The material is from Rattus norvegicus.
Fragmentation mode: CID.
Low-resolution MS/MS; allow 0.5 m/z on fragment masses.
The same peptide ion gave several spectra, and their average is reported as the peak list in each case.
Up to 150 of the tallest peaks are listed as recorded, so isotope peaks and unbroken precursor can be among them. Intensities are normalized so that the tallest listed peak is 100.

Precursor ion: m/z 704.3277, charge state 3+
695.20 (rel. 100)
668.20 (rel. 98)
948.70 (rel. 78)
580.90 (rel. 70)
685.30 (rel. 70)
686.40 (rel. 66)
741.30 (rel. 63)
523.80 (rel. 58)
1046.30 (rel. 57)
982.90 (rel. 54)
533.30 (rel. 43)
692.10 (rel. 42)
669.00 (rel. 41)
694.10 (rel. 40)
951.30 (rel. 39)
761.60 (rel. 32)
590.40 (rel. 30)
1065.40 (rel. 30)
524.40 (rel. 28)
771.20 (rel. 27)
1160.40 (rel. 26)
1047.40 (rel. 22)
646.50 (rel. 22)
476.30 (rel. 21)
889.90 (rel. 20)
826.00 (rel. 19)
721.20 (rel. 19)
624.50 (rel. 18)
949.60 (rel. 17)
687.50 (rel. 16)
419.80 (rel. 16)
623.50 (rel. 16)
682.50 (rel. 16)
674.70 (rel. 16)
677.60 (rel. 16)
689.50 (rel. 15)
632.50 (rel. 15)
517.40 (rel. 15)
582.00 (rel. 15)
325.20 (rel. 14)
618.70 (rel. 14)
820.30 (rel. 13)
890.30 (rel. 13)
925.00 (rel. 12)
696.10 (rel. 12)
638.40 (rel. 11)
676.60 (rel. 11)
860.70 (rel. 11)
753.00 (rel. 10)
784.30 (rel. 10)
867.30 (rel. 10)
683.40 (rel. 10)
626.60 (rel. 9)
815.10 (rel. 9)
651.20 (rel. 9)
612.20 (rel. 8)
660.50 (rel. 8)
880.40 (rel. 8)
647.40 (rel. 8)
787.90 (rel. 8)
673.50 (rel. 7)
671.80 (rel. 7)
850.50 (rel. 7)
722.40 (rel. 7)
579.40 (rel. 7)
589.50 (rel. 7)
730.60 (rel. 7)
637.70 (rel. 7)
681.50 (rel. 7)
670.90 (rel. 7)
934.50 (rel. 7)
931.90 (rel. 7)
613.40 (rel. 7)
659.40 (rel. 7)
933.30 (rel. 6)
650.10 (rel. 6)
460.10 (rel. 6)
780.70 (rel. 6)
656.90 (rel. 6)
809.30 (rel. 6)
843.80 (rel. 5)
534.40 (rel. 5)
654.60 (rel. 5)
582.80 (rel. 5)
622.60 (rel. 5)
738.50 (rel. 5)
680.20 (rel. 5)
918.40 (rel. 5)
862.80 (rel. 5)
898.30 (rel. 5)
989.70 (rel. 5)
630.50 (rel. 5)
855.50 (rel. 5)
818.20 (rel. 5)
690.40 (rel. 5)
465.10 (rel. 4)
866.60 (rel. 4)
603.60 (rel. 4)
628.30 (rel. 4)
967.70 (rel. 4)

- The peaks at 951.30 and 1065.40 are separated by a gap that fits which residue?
  Measured gap 114.10 versus residue mass 114.04: a match to asparagine (N).

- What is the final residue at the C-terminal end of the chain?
  K (lysine).

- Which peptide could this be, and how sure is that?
  HC(+57.02)VSAGEPINPEVMEQWK (99%)

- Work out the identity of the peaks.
  y9(2+) 580.90
b7 741.30
y8(2+) 523.80
y8 1046.30
b17(2+) 982.90
b10(2+) 533.30
b9 951.30
b14(2+) 761.60
y4 590.40
b10 1065.40
y9 1160.40
y8 M+1 1047.40
b12(2+) 646.50
b9(2+) 476.30
b16(2+) 889.90
b15(2+) 826.00
y5 721.20
b8(2+) 419.80
y6 820.30
b6 612.20